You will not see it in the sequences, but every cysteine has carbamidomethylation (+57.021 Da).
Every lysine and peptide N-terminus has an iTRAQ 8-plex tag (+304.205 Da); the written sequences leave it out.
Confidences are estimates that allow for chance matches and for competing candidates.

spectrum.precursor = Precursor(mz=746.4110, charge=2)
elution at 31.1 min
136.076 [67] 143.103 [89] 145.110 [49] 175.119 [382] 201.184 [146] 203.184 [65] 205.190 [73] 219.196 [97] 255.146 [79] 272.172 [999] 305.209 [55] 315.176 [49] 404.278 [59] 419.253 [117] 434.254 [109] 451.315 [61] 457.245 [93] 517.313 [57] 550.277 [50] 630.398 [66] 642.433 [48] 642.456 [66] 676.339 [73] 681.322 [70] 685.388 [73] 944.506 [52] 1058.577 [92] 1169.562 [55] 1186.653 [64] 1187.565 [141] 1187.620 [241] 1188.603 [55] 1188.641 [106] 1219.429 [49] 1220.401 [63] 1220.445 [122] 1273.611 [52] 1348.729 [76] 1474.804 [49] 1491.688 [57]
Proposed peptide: ENQWLGVSVR (90%)
Mods: only the fixed ones; Molecular formula: C59[13C]7H106N19[15N]O19; Monoisotopic mass: 1490.8148 Da; Intensity explained: 16%; Bond coverage: 4 of 9; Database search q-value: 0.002; From protein: Integrin subunit alpha 7 (ITGA7, A0ABI7ZBG2); Protein positions: 120-129; Neutral mass: 1490.807 Da; Residues whose order the peaks leave open: N2-W4, G6-V9
Interpreted peaks: 175.119 is y(1) | 517.313 is y(5) | 630.398 is y(6) | 1058.577 is y(9) | 434.254 is b(1)

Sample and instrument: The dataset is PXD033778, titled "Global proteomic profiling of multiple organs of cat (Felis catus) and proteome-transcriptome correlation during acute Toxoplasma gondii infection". Biological source: Felis catus. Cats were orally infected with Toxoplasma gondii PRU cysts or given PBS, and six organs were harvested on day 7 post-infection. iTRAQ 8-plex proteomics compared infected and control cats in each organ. Sample details: time: 7 days post-infection. Digestion was done with trypsin. Which instrument? TripleTOF 5600.